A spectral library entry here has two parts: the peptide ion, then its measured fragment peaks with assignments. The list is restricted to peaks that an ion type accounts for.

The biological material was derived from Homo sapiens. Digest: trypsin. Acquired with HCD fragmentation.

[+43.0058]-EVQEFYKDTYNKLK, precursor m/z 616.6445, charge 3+
(129.102, 999) y1-H2O; (130.087, 201) y1-NH3; (136.076, 604) imm. Y; (145.060, 431) a1
(147.112, 253) y1; (173.056, 864) b1; (228.134, 212) internal VQ; (230.113, 42) internal QE-CO
(244.129, 41) a2; (249.124, 50) internal EF-CO; (258.108, 142) internal QE; (260.195, 156) y2
(272.123, 82) b2; (277.117, 43) internal EF; (292.166, 34) internal YK; (339.164, 43) internal VQE-H2O
(357.176, 132) internal VQE; (405.177, 43) internal QEF; (502.337, 104) y4; (505.288, 38) y8²⁺
(578.305, 34) y9-NH3²⁺; (660.352, 48) y10²⁺; (715.867, 105) y11-H2O²⁺; (724.867, 36) y11²⁺
(766.449, 108) y6; (780.386, 150) y12-NH3²⁺; (788.911, 40) y12²⁺; (789.407, 50) y12²⁺+i
(864.449, 37) y7-NH3; (881.473, 244) y7; (1009.554, 124) y8; (1172.638, 38) y9
(1319.701, 42) y10; (1448.733, 39) y11
ID confidence: 99%

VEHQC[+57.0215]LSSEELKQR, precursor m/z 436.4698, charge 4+
(102.055, 385) imm. E; (110.072, 421) imm. H; (175.119, 501) y1; (216.141, 154) y3²⁺
(272.682, 344) y4²⁺; (303.178, 411) y2; (328.199, 122) y5-H2O²⁺; (431.271, 432) y3
(445.243, 197) y7²⁺; (488.755, 999) y8²⁺; (494.237, 153) b4; (505.585, 195) y12³⁺
(544.355, 203) y4; (654.262, 138) b5; (673.394, 181) y5; (680.833, 169) y11-NH3²⁺
(689.346, 117) y11²⁺; (802.441, 204) y6; (976.511, 107) y8
ID confidence: 99%

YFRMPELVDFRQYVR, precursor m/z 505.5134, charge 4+
(104.053, 26) imm. M; (112.087, 40) imm. R-NH3; (120.081, 256) imm. F; (136.076, 764) imm. Y
(158.092, 47) y1-NH3; (175.119, 270) y1; (199.108, 34) internal PE-CO; (227.102, 61) internal PE
(234.123, 69) b3²⁺; (274.187, 27) y2; (283.144, 92) a2; (304.176, 46) internal FR
(352.694, 38) y5-NH3²⁺; (426.229, 41) y6-NH3²⁺; (434.743, 999) y6²⁺; (437.249, 40) y3
(467.239, 174) b3; (492.255, 83) y7²⁺; (514.246, 29) internal RMPE; (541.790, 123) y8²⁺
(565.308, 105) y4; (567.766, 37) b9-NH3²⁺; (595.299, 31) internal FRQY; (619.327, 114) y14³⁺
(653.851, 35) y10-H2O²⁺; (662.854, 54) y10²⁺; (704.386, 56) y5-NH3; (711.381, 81) y11²⁺
(776.893, 26) y12²⁺; (796.376, 60) a6; (824.375, 155) b6; (851.450, 47) y6-NH3
(966.477, 65) y7-NH3
ID confidence: 99%